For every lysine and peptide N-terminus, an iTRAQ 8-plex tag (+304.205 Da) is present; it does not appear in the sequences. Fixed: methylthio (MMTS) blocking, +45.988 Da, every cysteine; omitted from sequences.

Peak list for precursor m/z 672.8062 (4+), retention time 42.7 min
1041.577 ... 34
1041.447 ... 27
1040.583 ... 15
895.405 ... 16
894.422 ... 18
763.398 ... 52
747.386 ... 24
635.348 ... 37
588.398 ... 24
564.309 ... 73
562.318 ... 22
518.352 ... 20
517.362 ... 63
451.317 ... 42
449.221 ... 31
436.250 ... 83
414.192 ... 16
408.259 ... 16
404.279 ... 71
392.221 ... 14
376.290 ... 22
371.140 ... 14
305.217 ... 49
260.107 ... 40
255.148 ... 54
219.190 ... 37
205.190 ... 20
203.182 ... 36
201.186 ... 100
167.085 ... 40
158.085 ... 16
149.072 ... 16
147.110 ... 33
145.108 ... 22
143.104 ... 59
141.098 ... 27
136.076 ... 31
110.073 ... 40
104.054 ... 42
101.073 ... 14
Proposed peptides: {"MQAQMQMQMQGGDGDGGALGHHV": "probable"}
Modified residues: only the fixed ones
Formula: C101[13C]7H174N35[15N]O36S4
Theoretical neutral mass: 2687.1979 Da
Precursor mass error: -0.8 ppm
Intensity explained: 33%
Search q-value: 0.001
Protein's organism: Homo sapiens
Annotation: {"436.250": "b1", "564.309": "b2", "255.148": "y2", "763.398": "b4", "104.054": "immonium M", "110.073": "immonium H", "635.348": "b3", "449.221": "y4", "747.386": "y8", "562.318": "y5", "408.259": "a1"}

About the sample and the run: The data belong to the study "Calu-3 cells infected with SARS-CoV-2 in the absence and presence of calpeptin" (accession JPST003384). Sample species: Homo sapiens. Recorded for this sample: strain: Calu-3; material: cells. For digestion, trypsin was used. Data were collected on TripleTOF 5600.